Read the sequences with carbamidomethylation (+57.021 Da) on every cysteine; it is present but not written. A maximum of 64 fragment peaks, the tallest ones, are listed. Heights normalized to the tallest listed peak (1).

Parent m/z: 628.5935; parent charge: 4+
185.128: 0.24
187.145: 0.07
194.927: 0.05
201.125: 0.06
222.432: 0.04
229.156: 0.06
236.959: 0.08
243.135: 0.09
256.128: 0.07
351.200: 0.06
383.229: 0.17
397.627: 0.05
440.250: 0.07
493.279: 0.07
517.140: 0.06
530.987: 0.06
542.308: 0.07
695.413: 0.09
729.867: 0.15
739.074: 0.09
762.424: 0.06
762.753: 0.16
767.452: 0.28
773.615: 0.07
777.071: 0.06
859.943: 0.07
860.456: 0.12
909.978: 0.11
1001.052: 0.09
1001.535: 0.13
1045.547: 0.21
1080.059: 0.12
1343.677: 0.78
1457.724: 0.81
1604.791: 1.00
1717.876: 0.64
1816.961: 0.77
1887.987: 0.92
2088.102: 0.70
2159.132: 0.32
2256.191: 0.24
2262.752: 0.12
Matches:
1. IAAPASLAVLFNPTRNEAYVTHR [0.99]
Modified residues: none
Molecular formula: C113H179N33O32
Theoretical neutral mass: 2510.3394 Da
Matched intensity: 73%
Bond coverage: 10 of 22
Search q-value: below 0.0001
Peak labels: b2 185.128, int(SL) 201.125, int(PAS) 256.128, int(PASLA) 440.250, b6-H2O 493.279, b8 695.413, y19^2+ 1080.059, y11 1343.677, y12 1457.724, y13 1604.791, y14 1717.876, y15 1816.961, y16 1887.987, y18 2088.102, y19 2159.132, y20 2256.191

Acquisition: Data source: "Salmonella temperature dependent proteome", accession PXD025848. Biological source: Salmonella enterica subsp. enterica serovar Typhimurium str. 14028S. Proteins were digested with trypsin. Instrument for these spectra: Q Exactive.